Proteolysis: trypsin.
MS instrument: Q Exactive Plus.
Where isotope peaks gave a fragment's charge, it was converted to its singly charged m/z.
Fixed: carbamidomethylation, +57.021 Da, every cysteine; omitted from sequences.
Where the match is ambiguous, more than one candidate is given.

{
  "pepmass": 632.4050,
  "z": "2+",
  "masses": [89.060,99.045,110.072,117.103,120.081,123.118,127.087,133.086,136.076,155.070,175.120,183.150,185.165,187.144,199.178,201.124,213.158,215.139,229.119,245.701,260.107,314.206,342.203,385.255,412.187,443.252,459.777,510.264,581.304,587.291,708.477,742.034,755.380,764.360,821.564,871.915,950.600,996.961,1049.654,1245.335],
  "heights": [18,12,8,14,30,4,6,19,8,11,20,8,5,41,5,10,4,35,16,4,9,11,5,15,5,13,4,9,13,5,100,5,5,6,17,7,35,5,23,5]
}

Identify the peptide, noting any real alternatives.
TLVELPLLPLR [99%]

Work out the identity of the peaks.
ion	m/z
y1	175.120
y3	385.255
y6	708.477
y7	821.564
y8	950.600
y9	1049.654
b2	215.139
b3	314.206
b4	443.252
a2	187.144
internal-LV-CO	185.165
internal-VE-CO	201.124
internal-LV	213.158
internal-VE	229.119
internal-LVE	342.203

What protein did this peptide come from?
endopeptidase La (ALP65_100188, A0A3M5DGL2), residues 21 to 31 (not unique: other genes encoding it, 2).

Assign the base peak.
That peak, m/z 708.477, is y6: the last 6 residues (PLLPLR), charge 1+.

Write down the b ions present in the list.
b2, b3 and b4.